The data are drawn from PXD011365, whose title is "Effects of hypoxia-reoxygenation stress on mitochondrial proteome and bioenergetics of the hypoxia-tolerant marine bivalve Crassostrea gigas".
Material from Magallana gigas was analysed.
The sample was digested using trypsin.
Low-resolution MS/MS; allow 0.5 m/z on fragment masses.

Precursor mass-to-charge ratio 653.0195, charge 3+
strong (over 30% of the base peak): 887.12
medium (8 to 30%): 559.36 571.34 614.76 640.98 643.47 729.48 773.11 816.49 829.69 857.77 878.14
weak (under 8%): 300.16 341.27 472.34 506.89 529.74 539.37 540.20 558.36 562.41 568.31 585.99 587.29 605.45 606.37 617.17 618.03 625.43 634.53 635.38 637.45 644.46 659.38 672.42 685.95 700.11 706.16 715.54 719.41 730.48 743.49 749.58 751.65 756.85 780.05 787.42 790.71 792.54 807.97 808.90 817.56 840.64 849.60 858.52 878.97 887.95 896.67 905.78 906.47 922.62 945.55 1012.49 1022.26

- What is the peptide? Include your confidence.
  AIDLSHPFMESGLSIVLK
Probability correct: 99%

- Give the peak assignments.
  b3 300.16
y4 472.34
y5 559.36
b10^2 571.34
b11^2 614.76
b6 637.45
b12^2 643.47
y6 672.42
y7 or y13^2 729.48
y14^2 773.11
y8 816.49
y8 iso1 817.56
y15^2 829.69
y16-H2O^2 878.14
y16^2 887.12
y9 945.55
b9 1012.49

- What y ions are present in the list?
  y4, y5, y6, y8, y9, y14, y15 and y16.

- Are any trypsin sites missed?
  None were missed.